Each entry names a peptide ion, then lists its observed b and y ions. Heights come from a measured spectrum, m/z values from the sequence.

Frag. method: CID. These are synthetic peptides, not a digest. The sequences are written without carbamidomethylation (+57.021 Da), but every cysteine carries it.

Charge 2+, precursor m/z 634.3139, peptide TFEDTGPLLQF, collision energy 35
674.387 100 = y6
594.241 81 = b5
974.483 69 = b9
1102.542 60 = b10
861.399 52 = b8
617.366 46 = y5
294.145 38 = y2
407.229 36 = y3
493.193 34 = b4
775.435 31 = y7
890.462 16 = y8
651.262 13 = b6
249.123 11 = b2
378.166 11 = b3
520.313 8 = y4
1019.504 6 = y9
748.315 4 = b7

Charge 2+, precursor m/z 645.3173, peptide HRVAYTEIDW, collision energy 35
543.272 100 = b9 2+
970.510 27 = b8
627.336 22 = b5
1085.537 17 = b9
320.124 15 = y2
485.759 14 = b8 2+
857.426 13 = b7
429.217 12 = b7 2+
205.097 7 = y1
464.273 7 = b4
294.167 4 = b2
728.384 4 = b6
433.208 2 = y3
562.251 2 = y4
663.298 2 = y5
826.362 2 = y6
393.236 1 = b3
996.467 1 = y8

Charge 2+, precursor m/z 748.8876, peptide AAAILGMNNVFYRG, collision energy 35
1057.488 100 = y9
711.372 81 = b13 2+
542.272 61 = y4
955.503 46 = b10
1170.572 39 = y10
395.204 28 = y3
869.426 26 = y7
440.287 22 = b5
1000.467 21 = y8
642.332 20 = y11 2+
1102.571 20 = b11
327.203 18 = b4
641.341 14 = y5
1265.635 13 = b12
628.349 12 = b7
677.850 12 = y12 2+
755.383 10 = y6
585.790 9 = y10 2+
497.308 7 = b6
856.435 7 = b9
232.140 6 = y2
214.119 1 = b3
1283.656 1 = y11

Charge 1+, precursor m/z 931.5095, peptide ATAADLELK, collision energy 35
672.320 100 = b7
502.324 91 = y4
785.404 58 = b8
759.425 35 = y7
617.350 34 = y5
688.388 28 = y6
543.277 24 = b6
389.239 21 = y3
430.193 20 = b5
860.472 4 = y8
315.166 3 = b4
260.197 2 = y2

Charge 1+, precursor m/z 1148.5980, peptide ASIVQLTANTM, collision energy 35
999.547 100 = b10
784.456 35 = b8
898.499 32 = b9
612.372 16 = b6
713.419 12 = b7
778.376 11 = y7
650.318 9 = y6
877.445 6 = y8
436.186 2 = y4
499.287 2 = b5
537.234 1 = y5

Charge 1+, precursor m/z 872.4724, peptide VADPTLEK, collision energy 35
484.240 100 = b5
597.324 27 = b6
389.239 26 = y3
702.367 18 = y6
726.367 5 = b7
276.155 2 = y2

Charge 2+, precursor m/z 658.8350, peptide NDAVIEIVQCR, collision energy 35
917.487 100 = y7
804.403 63 = y6
463.208 60 = y3
562.277 50 = y4
400.183 48 = b4
854.462 40 = b8
301.114 39 = b3
755.393 37 = b7
335.150 29 = y2
675.361 27 = y5
513.267 26 = b5
642.309 23 = b6
982.520 21 = b9
1016.556 16 = y8
1142.551 13 = b10
230.077 10 = b2
544.300 10 = y9 2+
1087.593 8 = y9

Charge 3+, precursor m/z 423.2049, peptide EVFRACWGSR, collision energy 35
505.252 100 = y4
319.172 67 = y3
520.248 67 = y8 2+
446.714 50 = y7 2+
302.166 33 = b5 2+
382.181 33 = b6 2+
253.130 17 = y4 2+

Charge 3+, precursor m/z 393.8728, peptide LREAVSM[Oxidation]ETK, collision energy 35
611.271 100 = y5
306.139 62 = y5 2+
285.174 51 = b5 2+
470.272 37 = b4
569.341 36 = b5
524.238 19 = y4
328.690 12 = b6 2+
355.673 11 = y6 2+
466.729 10 = b8 2+
235.640 7 = b4 2+
248.160 7 = y2
377.203 7 = y3
262.623 5 = y4 2+
270.192 4 = b2
399.235 4 = b3
517.253 4 = b9 2+
147.113 2 = y1
402.208 2 = b7 2+
455.713 2 = y8 2+
533.763 2 = y9 2+
710.339 2 = y6
656.373 1 = b6